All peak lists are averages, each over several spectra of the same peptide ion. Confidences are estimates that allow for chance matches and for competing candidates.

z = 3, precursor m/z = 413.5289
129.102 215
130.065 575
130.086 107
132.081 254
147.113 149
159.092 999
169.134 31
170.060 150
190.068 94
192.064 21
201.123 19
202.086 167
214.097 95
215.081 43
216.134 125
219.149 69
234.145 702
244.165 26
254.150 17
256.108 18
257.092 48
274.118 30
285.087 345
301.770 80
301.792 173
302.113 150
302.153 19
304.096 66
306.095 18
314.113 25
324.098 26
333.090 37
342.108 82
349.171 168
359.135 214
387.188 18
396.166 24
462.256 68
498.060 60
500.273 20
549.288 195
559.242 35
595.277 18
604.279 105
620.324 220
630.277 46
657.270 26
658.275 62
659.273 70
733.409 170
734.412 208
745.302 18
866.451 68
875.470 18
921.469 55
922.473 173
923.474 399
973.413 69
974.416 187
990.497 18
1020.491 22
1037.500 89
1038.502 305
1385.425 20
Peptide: WDGM(ox)LASLDSK
Certainty: 99%
Modifications: oxidation on M4
Elemental formula: C53H83N13O19S
Matched intensity: 44%
Bond coverage: 9 of 10
From protein: L-cystine-binding protein TcyJ (tcyJ, P0AEM9)
Peak labels: Imm-W 159.09, y2 234.15, y6 620.32, y1-H2O 129.10, b3 359.14, y5 549.29, y7 733.41, y3 349.17, b2 302.11, y1 147.11, y2-H2O 216.13, y1-NH3 130.09, y4 462.26, a2 274.12, internal-SL 201.12, y6-NH3^2 302.15, internal-ASLD 387.19

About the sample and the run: Organism(s): Escherichia coli. Acquired with HCD fragmentation.